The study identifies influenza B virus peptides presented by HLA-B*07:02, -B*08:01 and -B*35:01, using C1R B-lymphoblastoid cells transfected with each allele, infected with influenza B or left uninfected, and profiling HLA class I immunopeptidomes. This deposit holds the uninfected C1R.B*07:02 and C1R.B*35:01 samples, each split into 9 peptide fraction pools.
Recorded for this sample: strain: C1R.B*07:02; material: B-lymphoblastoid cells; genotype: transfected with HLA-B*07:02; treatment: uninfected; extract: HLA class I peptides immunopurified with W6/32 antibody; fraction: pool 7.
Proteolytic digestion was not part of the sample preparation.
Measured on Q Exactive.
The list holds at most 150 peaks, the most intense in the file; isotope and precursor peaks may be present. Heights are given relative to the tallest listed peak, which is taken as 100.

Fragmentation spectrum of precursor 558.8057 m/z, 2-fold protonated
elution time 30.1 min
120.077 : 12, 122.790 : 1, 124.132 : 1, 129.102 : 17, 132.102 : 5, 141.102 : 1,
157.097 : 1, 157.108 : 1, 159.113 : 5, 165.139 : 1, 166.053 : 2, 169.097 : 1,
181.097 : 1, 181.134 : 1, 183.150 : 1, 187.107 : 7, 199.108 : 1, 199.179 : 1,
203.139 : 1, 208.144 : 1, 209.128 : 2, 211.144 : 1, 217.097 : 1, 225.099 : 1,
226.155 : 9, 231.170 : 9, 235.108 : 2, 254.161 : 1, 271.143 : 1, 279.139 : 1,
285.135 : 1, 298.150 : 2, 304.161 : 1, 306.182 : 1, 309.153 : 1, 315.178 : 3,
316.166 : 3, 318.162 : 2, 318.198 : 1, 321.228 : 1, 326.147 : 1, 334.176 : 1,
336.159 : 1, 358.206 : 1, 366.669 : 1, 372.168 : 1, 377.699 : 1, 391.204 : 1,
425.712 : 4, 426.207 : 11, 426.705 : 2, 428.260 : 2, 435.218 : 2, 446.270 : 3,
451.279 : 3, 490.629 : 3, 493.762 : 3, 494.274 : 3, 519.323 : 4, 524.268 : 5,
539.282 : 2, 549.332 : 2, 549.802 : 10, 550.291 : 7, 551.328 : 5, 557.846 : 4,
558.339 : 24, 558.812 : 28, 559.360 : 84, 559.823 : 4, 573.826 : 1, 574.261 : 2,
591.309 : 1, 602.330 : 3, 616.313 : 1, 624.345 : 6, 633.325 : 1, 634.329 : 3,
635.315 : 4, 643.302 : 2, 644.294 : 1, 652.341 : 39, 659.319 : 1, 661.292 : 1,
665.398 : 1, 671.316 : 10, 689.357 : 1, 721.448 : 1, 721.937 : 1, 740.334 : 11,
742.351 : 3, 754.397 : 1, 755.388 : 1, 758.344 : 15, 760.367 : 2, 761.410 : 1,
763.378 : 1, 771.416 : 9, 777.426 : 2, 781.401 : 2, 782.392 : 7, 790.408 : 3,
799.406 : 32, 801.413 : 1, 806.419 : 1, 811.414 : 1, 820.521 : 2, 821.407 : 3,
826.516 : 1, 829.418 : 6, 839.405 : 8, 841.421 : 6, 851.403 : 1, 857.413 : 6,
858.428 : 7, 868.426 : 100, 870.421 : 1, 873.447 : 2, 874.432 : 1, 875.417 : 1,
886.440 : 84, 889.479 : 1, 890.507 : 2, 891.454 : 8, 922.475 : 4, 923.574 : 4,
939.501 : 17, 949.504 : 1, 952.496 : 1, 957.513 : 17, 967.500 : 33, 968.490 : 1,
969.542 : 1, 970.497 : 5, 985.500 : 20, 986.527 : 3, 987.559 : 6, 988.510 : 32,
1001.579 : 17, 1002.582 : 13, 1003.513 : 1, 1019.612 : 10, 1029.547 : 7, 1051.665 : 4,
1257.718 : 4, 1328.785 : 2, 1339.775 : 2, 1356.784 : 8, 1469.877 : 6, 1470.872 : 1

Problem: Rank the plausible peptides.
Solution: KPTTSHFSVL
Est. probability: 0.99

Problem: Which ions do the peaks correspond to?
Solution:
132.102 y1 +L
231.170 y2 +V
318.198 y3 +S
602.330 y5 +HF
689.357 y6 +S
790.408 y7 +T
891.454 y8 +T
988.510 y9 +P
226.155 b2 +KP
652.341 b6
799.406 b7 +F
886.440 b8 +S
985.500 b9 +V
873.447 y8-H2O
970.497 y9-H2O
208.144 b2-H2O
209.128 b2-NH3
634.329 b6-H2O
635.315 b6-NH3
318.162 b6-NH3²⁺
781.401 b7-H2O
391.204 b7-H2O²⁺
868.426 b8-H2O
967.500 b9-H2O
968.490 b9-NH3
624.345 a6
771.416 a7
957.513 a9
549.802 parent-H2O²⁺
550.291 parent-NH3²⁺
159.113 internal SV-CO
169.097 internal SV-H2O
181.097 internal PT-H2O
187.107 internal SV
199.108 internal PT
217.097 internal FS-H2O
225.099 internal SH
235.108 internal FS
285.135 internal HF
316.166 internal FSV-H2O
326.147 internal TSH
334.176 internal FSV
372.168 internal SHF
671.316 internal PTTSHF

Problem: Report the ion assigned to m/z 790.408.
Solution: The peak at m/z 790.408 comes from y7, that is, the last 7 residues (TSHFSVL), charge 1+.

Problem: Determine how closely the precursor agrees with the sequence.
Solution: Calc. m/z 558.8060, error -0.6 ppm.

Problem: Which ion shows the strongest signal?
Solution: m/z 868.426, ion b8-H2O, the first 8 residues (KPTTSHFS), charge 1+ after loss of water.